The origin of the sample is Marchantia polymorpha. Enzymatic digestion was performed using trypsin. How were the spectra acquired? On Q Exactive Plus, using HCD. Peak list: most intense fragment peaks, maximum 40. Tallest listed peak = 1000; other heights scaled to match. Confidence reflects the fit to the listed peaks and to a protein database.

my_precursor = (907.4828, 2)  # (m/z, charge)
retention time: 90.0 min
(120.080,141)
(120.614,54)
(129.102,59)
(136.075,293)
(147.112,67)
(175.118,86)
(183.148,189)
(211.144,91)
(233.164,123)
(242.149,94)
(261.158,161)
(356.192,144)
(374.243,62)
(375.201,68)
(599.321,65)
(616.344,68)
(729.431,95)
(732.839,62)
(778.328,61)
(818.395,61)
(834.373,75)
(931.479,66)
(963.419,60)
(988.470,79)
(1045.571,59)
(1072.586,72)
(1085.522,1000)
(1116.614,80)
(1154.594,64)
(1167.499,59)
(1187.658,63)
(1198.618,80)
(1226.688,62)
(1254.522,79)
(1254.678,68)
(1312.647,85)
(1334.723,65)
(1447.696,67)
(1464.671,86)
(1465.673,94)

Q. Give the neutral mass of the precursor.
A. That works out to 1812.951 Da: (m/z − 1.00728) × 2.

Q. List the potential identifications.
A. FILQNLPPISDDAGWK
Match probability: 0.90

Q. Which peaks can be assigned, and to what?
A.
- 147.112: y1
- 778.328: y7
- 988.470: y9
- 1085.522: y10
- 1198.618: y11
- 1312.647: y12
- 261.158: b2
- 374.243: b3
- 616.344: b5
- 729.431: b6
- 129.102: y1-H2O
- 599.321: b5-NH3
- 233.164: a2
- 183.148: int LP-CO
- 211.144: int LP
- 242.149: int LQ
- 356.192: int LQN
- 120.080: immonium F

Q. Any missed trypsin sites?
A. Zero.

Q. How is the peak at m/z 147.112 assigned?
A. m/z 147.112: y1, the last residue (K), charge 1+.

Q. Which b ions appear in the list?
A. b2, b3, b5 and b6.

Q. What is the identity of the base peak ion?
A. Identity of m/z 1085.522: y10 - the last 10 residues (PPISDDAGWK), charge 1+.